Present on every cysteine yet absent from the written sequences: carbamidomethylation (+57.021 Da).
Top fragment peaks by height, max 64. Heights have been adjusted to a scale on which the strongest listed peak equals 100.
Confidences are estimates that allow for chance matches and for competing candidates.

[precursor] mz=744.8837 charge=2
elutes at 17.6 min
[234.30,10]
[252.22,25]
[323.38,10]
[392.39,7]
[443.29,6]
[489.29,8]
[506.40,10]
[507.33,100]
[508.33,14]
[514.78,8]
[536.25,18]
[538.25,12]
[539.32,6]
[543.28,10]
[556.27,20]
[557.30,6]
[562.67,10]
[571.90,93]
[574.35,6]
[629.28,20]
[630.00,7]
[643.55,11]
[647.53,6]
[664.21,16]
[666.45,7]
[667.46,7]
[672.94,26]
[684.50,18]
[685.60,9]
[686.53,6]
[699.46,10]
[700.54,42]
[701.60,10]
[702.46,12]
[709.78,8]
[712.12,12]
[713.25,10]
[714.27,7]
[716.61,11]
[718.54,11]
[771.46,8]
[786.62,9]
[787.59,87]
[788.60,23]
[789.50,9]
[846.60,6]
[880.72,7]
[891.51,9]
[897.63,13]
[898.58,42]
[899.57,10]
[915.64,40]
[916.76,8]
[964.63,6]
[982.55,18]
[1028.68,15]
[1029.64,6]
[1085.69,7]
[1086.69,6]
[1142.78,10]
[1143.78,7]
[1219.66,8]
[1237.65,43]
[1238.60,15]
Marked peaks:
mz,ion
252.22,y2 +PK(+8.01)
323.38,y3 +A
507.33,y5 +PS
643.55,y6 +K(+8.01)
700.54,y7 +G
787.59,y8 +S
915.64,y9 +Q
1028.68,y10 +L
1085.69,y11 +G
1142.78,y12 +G
571.90,y12(2+)
672.94,y14(2+) +SD
716.61,y15(2+) +S
574.35,b7
702.46,b8 +Q
846.60,b10 +SG
982.55,b11 +K(+8.01)
1237.65,b14 +PSA
234.30,y2-18
392.39,y4-18
489.29,y5-18
897.63,y9-18
898.58,y9-17
443.29,b6-18
556.27,b7-18
771.46,b9-18
964.63,b11-18
1219.66,b14-18
508.33,y5 M+1
701.60,y7 M+1
788.60,y8 M+1
899.57,y9-17 M+1
916.76,y9 M+1
1029.64,y10 M+1
1086.69,y11 M+1
1143.78,y12 M+1
1238.60,b14 M+1
Putative peptide: GSSDGGLQSGK(+8.01)PSAPK(+8.01)
Match confidence: very strong, 99%
Other possibilities: nothing close
Formula: C48[13C]12H101N15[15N]4O24 | Error: -1.5 ppm | Bonds covered: 12 of 15 | Taxon: Mus musculus | Precursor neutral mass: 1487.753 Da | Order not shown by the fragments: S3-D4, P12-S13, P15-K16

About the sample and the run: The sample was obtained from Mus musculus. The sample: material: embryonic stem cells; silac mix: empty vector IP (light) vs Tet1 FLAG IP (heavy). Digestion of the proteins employed trypsin. Precursors were fragmented using CID; instrument: LTQ Orbitrap Velos. Expect fragment mass errors of up to 0.5 m/z.